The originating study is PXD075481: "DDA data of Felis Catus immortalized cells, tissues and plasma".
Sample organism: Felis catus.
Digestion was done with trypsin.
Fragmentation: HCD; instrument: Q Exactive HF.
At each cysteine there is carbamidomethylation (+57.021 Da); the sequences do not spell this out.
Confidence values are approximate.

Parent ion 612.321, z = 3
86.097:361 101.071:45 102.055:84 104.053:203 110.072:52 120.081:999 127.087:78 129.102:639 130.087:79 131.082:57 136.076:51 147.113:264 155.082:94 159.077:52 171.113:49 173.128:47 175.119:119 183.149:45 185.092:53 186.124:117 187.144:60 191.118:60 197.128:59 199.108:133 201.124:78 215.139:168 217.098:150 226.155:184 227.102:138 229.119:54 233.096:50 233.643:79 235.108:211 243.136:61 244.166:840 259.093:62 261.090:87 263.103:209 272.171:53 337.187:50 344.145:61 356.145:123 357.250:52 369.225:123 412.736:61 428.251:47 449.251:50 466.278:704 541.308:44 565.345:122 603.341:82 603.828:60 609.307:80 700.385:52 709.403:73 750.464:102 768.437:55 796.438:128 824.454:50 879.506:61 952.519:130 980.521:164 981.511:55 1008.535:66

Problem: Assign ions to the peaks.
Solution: 86.097 [imm(L/I)]; 102.055 [imm(E)]; 131.082 [a2]; 159.077 [b2]; 175.119 [y1]; 233.643 [y4²⁺]; 272.171 [y2]; 356.145 [int(PEE)]; 369.225 [y3]; 449.251 [y4-NH3]; 466.278 [y4]; 565.345 [y5]; 750.464 [y7]; 879.506 [y8]

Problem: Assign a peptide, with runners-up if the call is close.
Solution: TGPEEVTLEEGKVPPPR, 0.99
Probable co-eluting peptide: RLPSSPASPSPK [z=2] - 147.113 [y1]; 244.166 [y2]; 428.251 [y4]; 541.308 [b5]; 709.403 [b7]; 796.438 [b8]; 980.521 [b10]